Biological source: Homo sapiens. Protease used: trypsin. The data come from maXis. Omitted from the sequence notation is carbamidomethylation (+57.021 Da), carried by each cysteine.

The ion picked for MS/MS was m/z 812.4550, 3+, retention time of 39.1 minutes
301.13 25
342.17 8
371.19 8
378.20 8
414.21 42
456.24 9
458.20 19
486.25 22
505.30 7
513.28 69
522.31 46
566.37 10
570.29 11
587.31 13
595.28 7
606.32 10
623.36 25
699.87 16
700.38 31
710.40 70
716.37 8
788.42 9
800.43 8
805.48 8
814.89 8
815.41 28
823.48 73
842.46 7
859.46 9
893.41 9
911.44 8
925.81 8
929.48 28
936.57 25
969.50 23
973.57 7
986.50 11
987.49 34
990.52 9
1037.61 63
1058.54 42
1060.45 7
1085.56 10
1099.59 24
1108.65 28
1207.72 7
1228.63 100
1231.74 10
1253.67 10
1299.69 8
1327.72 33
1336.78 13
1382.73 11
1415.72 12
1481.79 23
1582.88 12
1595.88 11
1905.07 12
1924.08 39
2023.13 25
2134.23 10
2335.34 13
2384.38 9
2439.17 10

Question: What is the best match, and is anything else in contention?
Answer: {"YHIVPFTQLEVATLISTPHIR": "99%"}

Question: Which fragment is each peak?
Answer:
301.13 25 b2
342.17 8 unassigned
371.19 8 unassigned
378.20 8 unassigned
414.21 42 b3
456.24 9 unassigned
458.20 19 unassigned
486.25 22 unassigned
505.30 7 y4-NH3
513.28 69 b4
522.31 46 y4
566.37 10 unassigned
570.29 11 unassigned
587.31 13 unassigned
595.28 7 unassigned
606.32 10 b10-NH3^2+
623.36 25 y5
699.87 16 b12^2+
700.38 31 unassigned
710.40 70 y6
716.37 8 int. PFTQLE
788.42 9 unassigned
800.43 8 unassigned
805.48 8 y7-H2O
814.89 8 unassigned
815.41 28 unassigned
823.48 73 y7
842.46 7 unassigned
859.46 9 unassigned
893.41 9 unassigned
911.44 8 unassigned
925.81 8 unassigned
929.48 28 unassigned
936.57 25 y8
969.50 23 unassigned
973.57 7 unassigned
986.50 11 b8
987.49 34 unassigned
990.52 9 unassigned
1037.61 63 y9
1058.54 42 unassigned
1060.45 7 unassigned
1085.56 10 unassigned
1099.59 24 b9
1108.65 28 y10
1207.72 7 y11
1228.63 100 b10
1231.74 10 unassigned
1253.67 10 unassigned
1299.69 8 unassigned
1327.72 33 b11
1336.78 13 y12
1382.73 11 unassigned
1415.72 12 unassigned
1481.79 23 b13-H2O
1582.88 12 unassigned
1595.88 11 unassigned
1905.07 12 y17-H2O
1924.08 39 unassigned
2023.13 25 unassigned
2134.23 10 unassigned
2335.34 13 unassigned
2384.38 9 unassigned
2439.17 10 unassigned

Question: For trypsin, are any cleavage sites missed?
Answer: Missed sites: 0.

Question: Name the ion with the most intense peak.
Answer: Assignment for m/z 1228.63: b10, i.e. the first 10 residues (YHIVPFTQLE), charge 1+.

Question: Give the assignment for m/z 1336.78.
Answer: Identity of m/z 1336.78: y12 - the last 12 residues (EVATLISTPHIR), charge 1+.

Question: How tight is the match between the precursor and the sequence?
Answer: Against the calculated m/z of 812.4530, the error is +2.4 ppm.